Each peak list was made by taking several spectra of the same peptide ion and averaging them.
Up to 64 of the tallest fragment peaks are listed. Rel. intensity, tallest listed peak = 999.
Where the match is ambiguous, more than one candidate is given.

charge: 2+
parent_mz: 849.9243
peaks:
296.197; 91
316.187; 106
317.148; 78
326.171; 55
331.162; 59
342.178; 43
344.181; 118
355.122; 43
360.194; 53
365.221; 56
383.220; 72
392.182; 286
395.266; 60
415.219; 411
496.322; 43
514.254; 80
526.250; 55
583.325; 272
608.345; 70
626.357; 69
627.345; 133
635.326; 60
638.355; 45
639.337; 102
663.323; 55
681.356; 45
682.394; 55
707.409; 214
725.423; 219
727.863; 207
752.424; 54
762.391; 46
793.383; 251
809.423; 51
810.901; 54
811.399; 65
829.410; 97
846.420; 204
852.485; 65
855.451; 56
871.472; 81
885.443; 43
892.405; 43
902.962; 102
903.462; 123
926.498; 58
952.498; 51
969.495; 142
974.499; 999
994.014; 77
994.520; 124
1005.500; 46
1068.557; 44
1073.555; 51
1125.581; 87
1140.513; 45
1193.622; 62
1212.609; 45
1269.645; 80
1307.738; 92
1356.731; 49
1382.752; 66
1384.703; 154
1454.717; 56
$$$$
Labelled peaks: {"383.220": "y3", "514.254": "y4", "627.345": "y5", "855.451": "y7", "969.495": "y8", "1068.557": "y9", "1125.581": "y10", "1212.609": "y11", "1269.645": "y12", "635.326": "y12^2", "1454.717": "y15", "727.863": "y15^2", "793.383": "y16^2"}
Candidate peptides:
1. IMGGAGSGVNEVLMAHR, 0.99
Monoisotopic mass: 1697.8341 Da | Backbone bonds with an ion: 11 of 16

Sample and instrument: Derived from Escherichia coli. Ion dissociation was performed by HCD.